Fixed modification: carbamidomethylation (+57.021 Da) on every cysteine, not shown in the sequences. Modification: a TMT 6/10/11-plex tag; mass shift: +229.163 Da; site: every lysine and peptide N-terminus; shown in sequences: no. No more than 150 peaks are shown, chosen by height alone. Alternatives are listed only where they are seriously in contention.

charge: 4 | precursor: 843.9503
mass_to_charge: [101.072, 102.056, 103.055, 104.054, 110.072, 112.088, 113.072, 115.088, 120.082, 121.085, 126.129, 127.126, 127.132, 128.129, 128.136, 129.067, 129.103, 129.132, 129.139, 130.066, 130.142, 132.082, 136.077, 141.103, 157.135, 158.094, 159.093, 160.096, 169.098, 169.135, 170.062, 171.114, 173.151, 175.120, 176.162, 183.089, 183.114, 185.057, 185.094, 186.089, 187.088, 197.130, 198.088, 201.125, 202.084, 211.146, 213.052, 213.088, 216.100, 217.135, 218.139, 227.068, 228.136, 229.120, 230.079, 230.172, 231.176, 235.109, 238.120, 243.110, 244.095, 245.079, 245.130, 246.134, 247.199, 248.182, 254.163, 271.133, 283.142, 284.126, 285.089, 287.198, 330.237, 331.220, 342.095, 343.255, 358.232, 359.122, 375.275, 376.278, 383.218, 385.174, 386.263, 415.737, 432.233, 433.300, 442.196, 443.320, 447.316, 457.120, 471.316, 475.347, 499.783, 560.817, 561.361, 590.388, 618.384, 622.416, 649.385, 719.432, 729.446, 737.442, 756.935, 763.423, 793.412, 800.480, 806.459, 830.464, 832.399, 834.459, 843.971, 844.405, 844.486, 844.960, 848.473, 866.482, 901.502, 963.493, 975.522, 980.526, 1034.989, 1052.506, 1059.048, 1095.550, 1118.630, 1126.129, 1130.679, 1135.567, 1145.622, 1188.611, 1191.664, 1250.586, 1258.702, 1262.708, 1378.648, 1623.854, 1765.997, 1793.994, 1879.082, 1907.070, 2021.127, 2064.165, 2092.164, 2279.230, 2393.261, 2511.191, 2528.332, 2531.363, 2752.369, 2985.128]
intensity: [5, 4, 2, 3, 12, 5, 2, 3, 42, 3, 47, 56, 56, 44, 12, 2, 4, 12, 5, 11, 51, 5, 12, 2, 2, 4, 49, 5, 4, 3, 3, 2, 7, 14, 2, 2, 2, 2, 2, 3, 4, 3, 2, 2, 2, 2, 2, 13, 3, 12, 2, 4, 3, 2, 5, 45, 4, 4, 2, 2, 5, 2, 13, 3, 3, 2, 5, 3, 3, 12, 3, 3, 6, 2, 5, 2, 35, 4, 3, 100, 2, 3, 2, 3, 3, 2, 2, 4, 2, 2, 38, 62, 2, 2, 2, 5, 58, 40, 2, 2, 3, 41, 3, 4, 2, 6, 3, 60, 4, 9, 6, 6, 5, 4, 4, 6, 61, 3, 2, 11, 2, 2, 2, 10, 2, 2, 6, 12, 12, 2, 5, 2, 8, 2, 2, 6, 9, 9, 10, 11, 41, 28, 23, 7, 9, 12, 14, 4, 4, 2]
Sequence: QIFPDAPFIPRPGQINAWDNEDFVK (prob. 0.99)
PTMs: only the fixed ones
Elemental formula: C152[13C]8H236N36[15N]2O42
Error: +0.4 ppm
Matched intensity: 80%
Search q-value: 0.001
Protein's organism: Cupriavidus necator
Observed mass: 3371.772 Da
Stretches of unproven order: P4-D5, P7-F8, P10-Q14
Peak labels:
m/z 101.07: Q immonium
m/z 102.06: E immonium
m/z 112.09: R-NH3 immonium
m/z 120.08: F immonium
m/z 121.09: F immonium isotope
m/z 126.13: tag reporter
m/z 127.13: tag reporter
m/z 127.13: tag reporter
m/z 128.13: tag reporter
m/z 128.14: tag reporter
m/z 129.13: tag reporter
m/z 129.14: tag reporter
m/z 130.14: tag reporter
m/z 141.10: int AP-CO
m/z 158.09: int GQ-CO
m/z 159.09: W immonium
m/z 160.10: W immonium isotope
m/z 169.10: int AP
m/z 185.09: int PD-CO
m/z 186.09: int GQ
m/z 202.08: int DN-CO
m/z 211.15: int IP
m/z 213.09: int PD
m/z 216.10: int NE-CO
m/z 217.14: int FP-CO
m/z 218.14: int FP-CO isotope
m/z 227.07: int ED-H2O
m/z 228.14: int IN
m/z 230.08: int DN
m/z 230.17: intact tag
m/z 231.18: intact tag isotope
m/z 244.10: int NE
m/z 245.08: int ED
m/z 245.13: int FP
m/z 246.13: int FP isotope
m/z 254.16: int PR
m/z 283.14: int PGQ
m/z 284.13: int PDA
m/z 330.24: a1
m/z 358.23: b1
m/z 359.12: int DNE
m/z 376.28: y1
m/z 443.32: a2
m/z 471.32: b2
m/z 475.35: y2
m/z 590.39: a3
m/z 618.38: b3
m/z 622.42: y3
m/z 649.39: int PRPGQI
m/z 719.43: y4-H2O
m/z 737.44: y4
m/z 830.46: b5
m/z 848.47: y5-H2O
m/z 866.48: y5
m/z 901.50: b6
m/z 963.49: y6-NH3
m/z 980.53: y6
m/z 1095.55: y7
m/z 1145.62: b8
m/z 1188.61: b19-NH3^2
m/z 1258.70: b9
m/z 1766.00: a14
m/z 1793.99: b14
m/z 1879.08: a15
m/z 1907.07: b15
m/z 2021.13: b16
m/z 2064.17: a17
m/z 2092.16: b17
m/z 2393.26: b19

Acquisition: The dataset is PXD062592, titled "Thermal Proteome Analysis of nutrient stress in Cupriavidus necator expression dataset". The material is from Cupriavidus necator H16. Sample details: strain: H16; material: cells. Enzymatic digestion was performed using trypsin. Mass spectrometer: Q Exactive. Note that fragments of known charge are reported as if singly charged.